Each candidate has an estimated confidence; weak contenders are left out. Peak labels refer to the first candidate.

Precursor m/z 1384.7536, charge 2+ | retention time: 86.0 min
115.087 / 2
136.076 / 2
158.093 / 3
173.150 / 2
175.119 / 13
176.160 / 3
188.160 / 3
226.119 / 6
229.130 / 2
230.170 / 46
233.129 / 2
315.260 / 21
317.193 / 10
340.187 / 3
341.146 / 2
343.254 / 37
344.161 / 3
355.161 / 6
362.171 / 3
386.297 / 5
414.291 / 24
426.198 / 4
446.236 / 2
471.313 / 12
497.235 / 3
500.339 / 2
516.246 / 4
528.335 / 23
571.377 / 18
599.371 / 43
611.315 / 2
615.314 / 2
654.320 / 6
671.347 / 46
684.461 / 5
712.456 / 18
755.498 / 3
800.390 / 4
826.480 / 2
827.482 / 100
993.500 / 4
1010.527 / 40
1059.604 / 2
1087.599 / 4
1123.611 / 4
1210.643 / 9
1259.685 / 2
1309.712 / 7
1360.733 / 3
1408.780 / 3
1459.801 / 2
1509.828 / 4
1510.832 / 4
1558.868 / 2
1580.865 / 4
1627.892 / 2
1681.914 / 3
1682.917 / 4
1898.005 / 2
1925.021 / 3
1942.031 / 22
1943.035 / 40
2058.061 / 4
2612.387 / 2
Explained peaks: 175.119 = y1 | 317.193 = y3 | 446.236 = y4 | 671.347 = y6 | 800.390 = y7 | 1010.527 = y9 | 1123.611 = y10 | 1210.643 = y11 | 1309.712 = y12 | 1408.780 = y13 | 1509.828 = y14 | 1580.865 = y15 | 1681.914 = y16 | 1942.031 = y18 | 343.254 = b1 | 414.291 = b2 | 471.313 = b3 | 528.335 = b4 | 599.371 = b5 | 712.456 = b6 | 827.482 = b7 | 1087.599 = b9 | 1259.685 = b11 | 1360.733 = b12 | 1459.801 = b13 | 1558.868 = b14 | 158.093 = y1-NH3 | 229.130 = y2-NH3 | 654.320 = y6-NH3 | 993.500 = y9-NH3 | 1627.892 = b15-H2O | 315.260 = a1 | 386.297 = a2 | 500.339 = a4 | 571.377 = a5 | 684.461 = a6 | 1059.604 = a9 | 226.119 = internal PQ | 340.187 = internal PIE | 344.161 = internal PYT-H2O | 355.161 = internal EPQ | 362.171 = internal PYT | 426.198 = internal PQEA | 497.235 = internal PQEAA | 136.076 = immonium Y | 230.170 = cleaved tag | 1510.832 = y14 isotope | 1682.917 = y16 isotope | 1943.035 = y18 isotope
ID: (tmt)-LAGGAIDPYTATVVSIPIEPQEAAR (near certain)
Modified residues: a TMT 6/10/11-plex tag on the N-terminus | Formula: C121[13C]4H203N30[15N]O39 | Theoretical neutral mass: 2767.4959 Da | Intensity explained: 94% | Cleavages seen: 20 of 24 | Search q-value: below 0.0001 | Observed mass: 2767.493 Da | Order not shown by the fragments: P8-Y9, P17-I18, P20-Q21

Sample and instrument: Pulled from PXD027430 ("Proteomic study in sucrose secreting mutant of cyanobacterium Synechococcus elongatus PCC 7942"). The sample was sourced from Synechococcus elongatus PCC 7942 = FACHB-805. The sample: strain: PCC 7942. Enzymatic digestion was performed using trypsin. The instrument used was Q Exactive HF.